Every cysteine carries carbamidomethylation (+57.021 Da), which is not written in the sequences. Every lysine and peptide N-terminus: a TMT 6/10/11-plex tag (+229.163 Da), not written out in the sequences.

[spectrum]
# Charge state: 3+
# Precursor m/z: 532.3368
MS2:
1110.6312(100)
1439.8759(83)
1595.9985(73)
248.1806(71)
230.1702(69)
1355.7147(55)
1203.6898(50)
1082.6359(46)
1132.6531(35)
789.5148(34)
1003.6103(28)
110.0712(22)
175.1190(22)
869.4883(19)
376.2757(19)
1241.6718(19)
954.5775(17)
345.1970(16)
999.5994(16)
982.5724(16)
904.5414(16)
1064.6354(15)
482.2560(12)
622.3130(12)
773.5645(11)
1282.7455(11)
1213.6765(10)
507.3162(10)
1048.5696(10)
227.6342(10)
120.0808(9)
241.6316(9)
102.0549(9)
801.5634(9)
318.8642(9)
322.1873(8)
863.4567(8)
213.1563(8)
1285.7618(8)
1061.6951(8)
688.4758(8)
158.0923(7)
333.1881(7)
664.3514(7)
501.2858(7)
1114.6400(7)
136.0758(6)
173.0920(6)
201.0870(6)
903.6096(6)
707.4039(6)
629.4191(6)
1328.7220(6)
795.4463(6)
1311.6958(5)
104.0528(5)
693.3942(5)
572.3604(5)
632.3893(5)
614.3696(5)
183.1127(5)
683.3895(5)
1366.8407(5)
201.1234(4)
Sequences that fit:
1. TKITWMK (90%)
Chemical formula: C66[13C]12H130N13[15N]3O16S; Explained intensity: 12%; Bond coverage: 5 of 6; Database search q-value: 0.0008; Protein match: Gamma-adducin (ADD3, Q9UEY8); Position in protein: 464-470; Organism: Homo sapiens; Precursor neutral mass: 1593.989 Da
Peak identities: cleaved tag at 230.1702, y1 at 376.2757, a3 at 773.5645, y2 at 507.3162, b3 at 801.5634, b2 at 688.4758, M immonium at 104.0528, y3 at 693.3942

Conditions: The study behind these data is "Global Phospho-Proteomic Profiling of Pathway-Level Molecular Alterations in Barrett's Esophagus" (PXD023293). Organism: Homo sapiens. The sample: material: esophageal biopsy; multiplexed: Barrett's esophagus, paired adjacent normal and non-Barrett's control biopsies. enzyme=trypsin. Measurements were performed with Q Exactive HF-X as the instrument. Peaks come from MaxQuant's processed lists, in which most multiply charged fragments are given as 1+.